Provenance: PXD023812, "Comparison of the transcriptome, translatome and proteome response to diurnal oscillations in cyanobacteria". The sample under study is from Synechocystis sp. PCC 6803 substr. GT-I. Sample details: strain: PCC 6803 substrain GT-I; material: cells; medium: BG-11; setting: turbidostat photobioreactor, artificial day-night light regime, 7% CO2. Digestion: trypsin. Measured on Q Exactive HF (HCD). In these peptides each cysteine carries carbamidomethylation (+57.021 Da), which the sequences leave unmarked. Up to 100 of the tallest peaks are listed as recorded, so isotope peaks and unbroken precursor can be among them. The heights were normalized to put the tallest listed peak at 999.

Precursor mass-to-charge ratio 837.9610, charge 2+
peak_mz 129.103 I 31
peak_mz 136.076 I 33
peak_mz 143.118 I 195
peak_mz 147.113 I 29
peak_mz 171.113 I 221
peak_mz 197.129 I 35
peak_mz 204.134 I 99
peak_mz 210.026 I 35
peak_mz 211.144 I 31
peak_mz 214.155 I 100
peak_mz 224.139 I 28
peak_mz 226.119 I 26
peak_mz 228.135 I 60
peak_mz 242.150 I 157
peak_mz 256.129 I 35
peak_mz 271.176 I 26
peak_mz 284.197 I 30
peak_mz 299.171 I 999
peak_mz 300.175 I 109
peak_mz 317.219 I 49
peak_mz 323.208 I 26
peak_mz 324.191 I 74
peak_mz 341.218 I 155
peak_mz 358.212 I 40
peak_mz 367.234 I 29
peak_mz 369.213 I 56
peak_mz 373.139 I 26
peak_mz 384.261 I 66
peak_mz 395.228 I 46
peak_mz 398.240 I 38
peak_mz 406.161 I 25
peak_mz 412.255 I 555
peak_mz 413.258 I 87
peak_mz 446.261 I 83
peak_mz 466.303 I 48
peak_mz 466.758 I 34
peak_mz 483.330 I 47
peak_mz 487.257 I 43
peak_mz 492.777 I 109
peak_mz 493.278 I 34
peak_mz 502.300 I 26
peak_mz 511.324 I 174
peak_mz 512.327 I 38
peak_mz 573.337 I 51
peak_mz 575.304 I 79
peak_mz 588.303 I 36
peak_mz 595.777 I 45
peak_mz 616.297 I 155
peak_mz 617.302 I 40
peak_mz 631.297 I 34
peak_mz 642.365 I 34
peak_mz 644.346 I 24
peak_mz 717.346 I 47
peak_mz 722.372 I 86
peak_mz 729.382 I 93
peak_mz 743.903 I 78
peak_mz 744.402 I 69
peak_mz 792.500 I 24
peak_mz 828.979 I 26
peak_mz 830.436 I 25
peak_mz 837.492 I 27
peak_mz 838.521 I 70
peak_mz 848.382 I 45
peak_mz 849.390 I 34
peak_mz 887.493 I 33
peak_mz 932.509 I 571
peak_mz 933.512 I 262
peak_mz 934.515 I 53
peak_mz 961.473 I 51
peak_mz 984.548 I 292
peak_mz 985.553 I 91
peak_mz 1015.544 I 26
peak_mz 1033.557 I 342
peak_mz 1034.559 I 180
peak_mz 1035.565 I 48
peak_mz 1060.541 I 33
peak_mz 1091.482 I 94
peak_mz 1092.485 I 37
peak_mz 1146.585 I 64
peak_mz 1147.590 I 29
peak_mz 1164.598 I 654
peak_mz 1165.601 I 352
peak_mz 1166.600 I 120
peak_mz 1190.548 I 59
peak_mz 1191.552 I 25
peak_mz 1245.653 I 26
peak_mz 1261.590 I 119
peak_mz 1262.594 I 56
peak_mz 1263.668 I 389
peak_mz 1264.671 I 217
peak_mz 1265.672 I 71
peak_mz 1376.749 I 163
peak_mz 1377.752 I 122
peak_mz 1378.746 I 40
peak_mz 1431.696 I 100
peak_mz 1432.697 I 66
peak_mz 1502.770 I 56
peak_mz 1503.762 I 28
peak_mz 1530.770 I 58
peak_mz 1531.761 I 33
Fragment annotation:
129.10 y1-H2O
143.12 a2
147.11 y1
171.11 b2
204.13 y2
211.14 int(PL)
214.16 int(QL-CO)
228.14 int(VQ)
242.15 int(QL)
271.18 a3
299.17 b3
300.18 b3 M+1
317.22 y3
341.22 int(VQL)
358.21 int(PLF)
384.26 a4
395.23 b4-NH3
406.16 int(FEE)
412.26 b4
413.26 b4 M+1
446.26 y4
466.76 y8(2+)
483.33 a5
487.26 int(PLFE)
511.32 b5
512.33 b5 M+1
575.30 y5
616.30 int(PLFEE)
617.30 int(PLFEE) M+1
642.37 b6
722.37 y6
729.38 int(PLFEEI)
743.90 y13-H2O(2+)
744.40 y13-H2O(2+) M+1
932.51 y8
933.51 y8 M+1
934.52 y8 M+2
1015.54 y9-H2O
1033.56 y9
1034.56 y9 M+1
1035.57 y9 M+2
1146.59 y10-H2O
1147.59 y10-H2O M+1
1164.60 y10
1165.60 y10 M+1
1166.60 y10 M+2
1245.65 y11-H2O
1263.67 y11
1264.67 y11 M+1
1265.67 y11 M+2
1376.75 y12
1377.75 y12 M+1
1378.75 y12 M+2
Best candidate: AVQLVMTPLFEEIGK, firm, 99%
PTMs: none | Chemical formula: C77H127N17O22S | Backbone bonds with an ion: 12 of 14 | Organism: Synechocystis sp. | Observed mass: 1673.907 Da